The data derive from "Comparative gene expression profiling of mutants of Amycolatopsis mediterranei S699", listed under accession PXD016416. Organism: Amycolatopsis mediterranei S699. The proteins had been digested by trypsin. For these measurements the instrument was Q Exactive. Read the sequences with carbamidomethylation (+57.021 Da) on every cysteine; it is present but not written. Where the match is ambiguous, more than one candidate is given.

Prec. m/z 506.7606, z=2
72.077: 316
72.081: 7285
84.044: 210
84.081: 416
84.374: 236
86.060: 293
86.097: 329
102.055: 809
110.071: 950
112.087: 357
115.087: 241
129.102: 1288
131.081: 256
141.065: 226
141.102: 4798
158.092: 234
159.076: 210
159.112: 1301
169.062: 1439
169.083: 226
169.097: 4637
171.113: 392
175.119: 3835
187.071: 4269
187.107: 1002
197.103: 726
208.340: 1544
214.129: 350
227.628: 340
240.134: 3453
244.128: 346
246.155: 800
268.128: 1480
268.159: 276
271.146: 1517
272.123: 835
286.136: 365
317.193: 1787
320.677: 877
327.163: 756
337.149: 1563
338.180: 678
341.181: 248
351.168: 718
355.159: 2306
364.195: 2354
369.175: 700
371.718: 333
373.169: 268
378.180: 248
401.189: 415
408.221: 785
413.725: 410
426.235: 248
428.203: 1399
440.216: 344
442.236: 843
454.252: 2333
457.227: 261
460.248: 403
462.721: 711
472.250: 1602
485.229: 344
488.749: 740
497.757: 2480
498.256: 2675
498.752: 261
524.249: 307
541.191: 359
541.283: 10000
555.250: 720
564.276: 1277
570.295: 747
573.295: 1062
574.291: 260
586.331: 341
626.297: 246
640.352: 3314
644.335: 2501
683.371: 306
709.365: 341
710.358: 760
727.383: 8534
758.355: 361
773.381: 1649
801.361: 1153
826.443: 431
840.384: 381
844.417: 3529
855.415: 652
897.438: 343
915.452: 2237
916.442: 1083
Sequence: EGVSVSHAAR
Certainty: secure
Alternatives: nothing close
Chemical formula: C41H69N15O15
Bonds covered: 9 of 9
Protein's organism: Amycolatopsis mediterranei
Measured neutral mass: 1011.507 Da
Annotated peaks: 541.28 -> y5+; 727.38 -> y7+; 72.08 -> immonium V; 169.10 -> int(VS-H2O); 187.07 -> b2+; 175.12 -> y1+; 640.35 -> y6+; 498.26 -> precursor-NH3++; 497.76 -> precursor-H2O++; 364.20 -> y7++; 454.25 -> y4+; 355.16 -> b4-H2O+; 317.19 -> y3+; 271.15 -> y5++; 268.13 -> b3-H2O+; 169.06 -> b2-H2O+; 159.11 -> int(VS-CO); 187.11 -> int(VS); 110.07 -> immonium H; 320.68 -> y6++; 442.24 -> y9++; 102.06 -> a1+; 246.16 -> y2+; 710.36 -> y7-NH3+; 826.44 -> y8+; 413.73 -> y8++; 286.14 -> b3+; 112.09 -> immonium R-NH3; 244.13 -> int(GVS); 709.37 -> y7-H2O+; 524.25 -> y5-NH3+; 373.17 -> b4+; 158.09 -> y1-NH3+; 159.08 -> a2+; 84.04 -> immonium E-H2O